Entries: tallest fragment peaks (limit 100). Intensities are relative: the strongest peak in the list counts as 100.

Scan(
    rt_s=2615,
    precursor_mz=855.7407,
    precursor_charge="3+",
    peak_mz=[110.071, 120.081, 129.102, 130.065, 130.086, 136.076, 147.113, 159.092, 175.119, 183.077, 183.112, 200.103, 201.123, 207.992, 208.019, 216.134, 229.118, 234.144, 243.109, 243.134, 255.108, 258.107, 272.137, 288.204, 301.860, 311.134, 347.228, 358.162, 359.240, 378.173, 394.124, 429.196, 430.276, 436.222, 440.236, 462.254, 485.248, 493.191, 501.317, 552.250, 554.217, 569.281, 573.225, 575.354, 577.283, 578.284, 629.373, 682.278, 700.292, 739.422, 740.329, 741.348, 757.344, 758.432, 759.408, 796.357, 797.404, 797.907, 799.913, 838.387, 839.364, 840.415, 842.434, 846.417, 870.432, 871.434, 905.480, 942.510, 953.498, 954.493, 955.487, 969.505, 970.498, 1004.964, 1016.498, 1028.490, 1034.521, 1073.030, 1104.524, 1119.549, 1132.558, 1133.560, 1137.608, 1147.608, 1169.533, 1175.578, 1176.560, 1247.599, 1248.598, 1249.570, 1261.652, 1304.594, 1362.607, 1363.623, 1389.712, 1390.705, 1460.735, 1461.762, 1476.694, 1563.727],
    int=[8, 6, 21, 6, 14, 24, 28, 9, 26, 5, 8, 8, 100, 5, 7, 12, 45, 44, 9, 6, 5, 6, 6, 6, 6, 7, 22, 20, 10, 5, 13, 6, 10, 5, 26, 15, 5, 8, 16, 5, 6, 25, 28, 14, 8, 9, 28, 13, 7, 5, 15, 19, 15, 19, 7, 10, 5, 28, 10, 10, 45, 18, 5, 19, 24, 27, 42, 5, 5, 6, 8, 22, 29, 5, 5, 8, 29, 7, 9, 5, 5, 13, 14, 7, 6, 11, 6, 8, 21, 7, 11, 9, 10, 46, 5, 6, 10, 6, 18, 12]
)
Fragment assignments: y1 +R (175.12) | y2 +L (288.20) | y3 +A (359.24) | y4 +A (430.28) | y5 +A (501.32) | y6 +Q (629.37) | y8 +FE (905.48) | y9 +E (1034.52) | y10 +L (1147.61) | y11 +N (1261.65) | y12 +Q (1389.71) | y13 +A (1460.74) | y19^2 (1104.52) | b2 +DL (229.12) | b3 +E (358.16) | b4 +A (429.20) | b13-18^2 (757.34) | a2 (201.12) | imm. H (110.07) | imm. F (120.08) | imm. Y (136.08) | y12 isotope (1390.71)
ID: DLEAQM(ox)YTHAQNLEFEQAAALR
Estimated confidence: very strong
Modifications: oxidation on M6 | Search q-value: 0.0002 | Precursor neutral mass: 2564.200 Da | Order not fixed by the main ion series: D1-L2, Q5-H9, F15-E16

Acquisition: Enzyme: trypsin. Measured on Q Exactive (HCD).